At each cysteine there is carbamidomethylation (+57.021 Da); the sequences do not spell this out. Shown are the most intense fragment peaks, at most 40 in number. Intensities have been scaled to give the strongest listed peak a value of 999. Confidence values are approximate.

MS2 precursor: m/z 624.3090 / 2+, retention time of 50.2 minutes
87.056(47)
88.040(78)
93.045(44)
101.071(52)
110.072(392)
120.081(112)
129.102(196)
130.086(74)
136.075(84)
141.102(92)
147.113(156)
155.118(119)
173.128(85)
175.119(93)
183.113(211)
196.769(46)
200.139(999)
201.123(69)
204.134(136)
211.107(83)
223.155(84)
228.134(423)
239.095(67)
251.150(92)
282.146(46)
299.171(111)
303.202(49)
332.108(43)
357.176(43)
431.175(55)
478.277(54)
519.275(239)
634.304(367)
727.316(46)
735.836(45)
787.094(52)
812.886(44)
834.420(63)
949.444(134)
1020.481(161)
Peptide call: NLADSIN[+0.9840]SEVGK
Est. probability: 0.99
Molecular formula: C51H86N14O22; Calculated mass: 1246.6041 Da; Error: -0.5 ppm; Share of listed intensity explained: 71%; Measured neutral mass: 1246.603 Da; Residues whose order the peaks leave open: N1-L2, S5-I6, S8-E9
Peak annotations: a1 = 87.056, immonium D = 88.040, y1-H2O = 129.102, y1-NH3 = 130.086, y1 = 147.113, internal SI-CO = 173.128, internal SI-H2O = 183.113, a2 = 200.139, internal SI = 201.123, y2 = 204.134, b2-NH3 = 211.107, b2 = 228.134, b3-NH3 = 282.146, b3 = 299.171, y3 = 303.202, internal N[+0.9840]SE = 332.108, internal DSIN[+0.9840] = 431.175, y5 = 519.275, y6 = 634.304, y8 = 834.420, y9 = 949.444, y10 = 1020.481

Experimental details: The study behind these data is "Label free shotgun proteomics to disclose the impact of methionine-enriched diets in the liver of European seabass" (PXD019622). The sample analysed here came from Dicentrarchus labrax. Experimental condition: material: liver; time: 85 days of feeding. The proteins were cleaved with trypsin. These spectra were measured on Q Exactive.